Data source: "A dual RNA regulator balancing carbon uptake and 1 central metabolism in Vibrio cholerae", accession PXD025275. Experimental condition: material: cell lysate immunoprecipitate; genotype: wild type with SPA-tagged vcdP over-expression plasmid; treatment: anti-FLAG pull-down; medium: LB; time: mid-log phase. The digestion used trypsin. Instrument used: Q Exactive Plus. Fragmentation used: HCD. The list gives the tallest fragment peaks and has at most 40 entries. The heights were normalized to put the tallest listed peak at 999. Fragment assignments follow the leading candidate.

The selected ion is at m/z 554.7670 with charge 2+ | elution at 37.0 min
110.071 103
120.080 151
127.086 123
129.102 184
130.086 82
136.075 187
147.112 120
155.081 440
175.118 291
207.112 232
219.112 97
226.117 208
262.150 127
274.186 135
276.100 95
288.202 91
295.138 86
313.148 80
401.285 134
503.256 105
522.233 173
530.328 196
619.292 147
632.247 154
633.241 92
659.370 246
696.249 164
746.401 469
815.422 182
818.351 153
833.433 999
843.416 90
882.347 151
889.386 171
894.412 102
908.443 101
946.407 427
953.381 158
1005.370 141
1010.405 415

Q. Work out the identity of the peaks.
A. 175.118 [y_1 +R]; 288.202 [y_2 +I]; 401.285 [y_3 +L]; 530.328 [y_4 +E]; 659.370 [y_5 +E]; 746.401 [y_6 +S]; 833.433 [y_7 +S]; 276.100 [b_3 +AGM(ox)]; 815.422 [y_7-H2O]

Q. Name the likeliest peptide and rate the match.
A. AGM(ox)SSEELIR (0.99)

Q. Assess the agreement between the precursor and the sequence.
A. Error in ppm: -3.2 (calculated m/z 554.7688).

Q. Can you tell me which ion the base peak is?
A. Assignment for m/z 833.433: y_7, i.e. the last 7 residues (SSEELIR), charge 1+.

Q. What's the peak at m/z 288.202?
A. m/z 288.202, ion y_2, the last 2 residues (IR), charge 1+.

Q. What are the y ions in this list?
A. y1, y2, y3, y4, y5, y6 and y7.